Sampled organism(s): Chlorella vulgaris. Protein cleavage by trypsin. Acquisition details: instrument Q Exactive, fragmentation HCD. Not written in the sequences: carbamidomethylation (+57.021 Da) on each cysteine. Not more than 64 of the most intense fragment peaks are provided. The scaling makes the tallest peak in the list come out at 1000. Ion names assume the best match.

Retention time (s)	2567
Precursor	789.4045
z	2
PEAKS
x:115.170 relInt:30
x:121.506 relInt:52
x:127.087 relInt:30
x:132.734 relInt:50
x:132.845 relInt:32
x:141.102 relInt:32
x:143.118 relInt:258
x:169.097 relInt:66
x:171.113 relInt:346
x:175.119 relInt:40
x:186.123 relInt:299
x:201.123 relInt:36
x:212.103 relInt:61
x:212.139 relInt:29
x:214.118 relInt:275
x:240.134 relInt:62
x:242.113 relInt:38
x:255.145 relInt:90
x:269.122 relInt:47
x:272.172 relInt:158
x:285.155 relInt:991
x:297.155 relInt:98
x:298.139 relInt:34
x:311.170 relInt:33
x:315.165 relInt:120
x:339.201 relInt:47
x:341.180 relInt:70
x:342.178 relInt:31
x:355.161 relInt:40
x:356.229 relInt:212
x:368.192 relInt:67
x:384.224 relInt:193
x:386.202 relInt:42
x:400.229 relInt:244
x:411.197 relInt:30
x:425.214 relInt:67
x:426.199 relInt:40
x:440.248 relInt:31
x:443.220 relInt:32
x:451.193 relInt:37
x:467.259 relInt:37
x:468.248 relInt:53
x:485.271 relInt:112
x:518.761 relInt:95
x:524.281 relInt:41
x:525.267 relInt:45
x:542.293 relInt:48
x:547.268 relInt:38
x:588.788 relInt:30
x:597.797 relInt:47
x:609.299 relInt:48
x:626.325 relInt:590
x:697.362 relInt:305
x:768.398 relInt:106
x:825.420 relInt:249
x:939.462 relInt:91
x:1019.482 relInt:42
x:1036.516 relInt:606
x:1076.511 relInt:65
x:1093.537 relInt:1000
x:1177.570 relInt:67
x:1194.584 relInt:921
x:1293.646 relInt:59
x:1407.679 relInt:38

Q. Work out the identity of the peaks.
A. 1093.537 -> y12, 285.155 -> b3, 1194.584 -> y13, 1036.516 -> y11, 626.325 -> y6, 171.113 -> b2, 697.362 -> y7, 186.123 -> int. VN-CO, 214.118 -> int. VN, 143.118 -> a2, 825.420 -> y9, 400.229 -> y4, 356.229 -> a4, 384.224 -> b4, 272.172 -> y2, 315.165 -> int. NVT, 485.271 -> b5, 768.398 -> y8, 297.155 -> int. GAAP, 518.761 -> y11 2+, 939.462 -> y10, 255.145 -> y2-NH3, 169.097 -> int. AP, 1076.511 -> y12-NH3, 240.134 -> int. AAP, 212.103 -> int. PN, 1293.646 -> y14, 468.248 -> b5-NH3, 542.293 -> b6, 609.299 -> y6-NH3, 269.122 -> int. GPN, 597.797 -> y13 2+, 525.267 -> b6-NH3, 1019.482 -> y11-NH3, 524.281 -> b6-H2O, 355.161 -> int. APEG, 175.119 -> y1, 547.268 -> y12 2+, 467.259 -> b5-H2O, 201.123 -> int. VT, 298.139 -> int. APE, 141.102 -> int. AP-CO, 411.197 -> int. PNGAA, 588.788 -> y13-H2O 2+

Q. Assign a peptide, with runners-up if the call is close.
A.
#1 AVNVTGPNGAAPEGAPR	secure

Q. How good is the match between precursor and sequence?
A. The expected m/z is 789.4052, making the error -0.8 ppm.

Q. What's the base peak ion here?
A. The ion at m/z 1093.537 is y12, corresponding to the last 12 residues (GPNGAAPEGAPR), charge 1+.

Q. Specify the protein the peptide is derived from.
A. CSD domain-containing protein (D9Q98_000111, A0A9D4TXJ4), residues 65 to 81.

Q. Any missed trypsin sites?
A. No missed sites.